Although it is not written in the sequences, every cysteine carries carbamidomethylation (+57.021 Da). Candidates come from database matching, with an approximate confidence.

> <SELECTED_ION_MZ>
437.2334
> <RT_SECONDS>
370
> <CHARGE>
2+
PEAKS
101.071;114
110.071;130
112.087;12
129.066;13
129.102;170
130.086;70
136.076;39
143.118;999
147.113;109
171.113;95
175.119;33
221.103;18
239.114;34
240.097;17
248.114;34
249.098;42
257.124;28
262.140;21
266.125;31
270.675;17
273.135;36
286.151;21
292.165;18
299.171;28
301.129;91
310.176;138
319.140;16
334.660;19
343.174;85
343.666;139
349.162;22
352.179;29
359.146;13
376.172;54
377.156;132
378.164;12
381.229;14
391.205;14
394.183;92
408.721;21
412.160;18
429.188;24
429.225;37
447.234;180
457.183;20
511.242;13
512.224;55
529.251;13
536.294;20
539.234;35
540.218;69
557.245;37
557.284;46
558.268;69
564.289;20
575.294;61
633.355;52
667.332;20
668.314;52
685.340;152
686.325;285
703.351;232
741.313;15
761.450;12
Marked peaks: 147.113 y1 +K; 310.176 y2 +Y; 447.234 y3 +H; 575.294 y4 +Q; 703.351 y5 +Q; 352.179 y5^2; 408.721 y6^2 +I; 171.113 b2 +GI; 299.171 b3 +Q; 564.289 b5 +QH; 129.102 y1-H2O; 130.086 y1-NH3; 292.165 y2-H2O; 429.225 y3-H2O; 557.284 y4-H2O; 558.268 y4-NH3; 686.325 y5-NH3; 343.666 y5-NH3^2; 143.118 a2; 536.294 a5; 257.124 int QQ; 266.125 int QH; 273.135 int HY-CO; 301.129 int HY; 394.183 int QQH; 429.188 int QHY; 557.245 int QQHY; 101.071 Imm-Q; 110.071 Imm-H; 136.076 Imm-Y
Best candidate: GIQQHYK
How sure: 99%
Modifications: none
Chemical formula: C39H60N12O11
Explained intensity: 74%
Measured neutral mass: 872.452 Da
Order not fixed by the main ion series: none

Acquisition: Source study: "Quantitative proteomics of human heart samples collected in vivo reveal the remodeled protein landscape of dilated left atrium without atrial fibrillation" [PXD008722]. The analysed material came from Homo sapiens. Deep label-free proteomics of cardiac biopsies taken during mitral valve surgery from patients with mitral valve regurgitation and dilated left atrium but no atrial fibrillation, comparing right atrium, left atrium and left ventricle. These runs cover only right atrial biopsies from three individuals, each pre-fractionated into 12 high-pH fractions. The proteins underwent trypsin digestion. The spectra come from Q Exactive, and fragmentation was by HCD.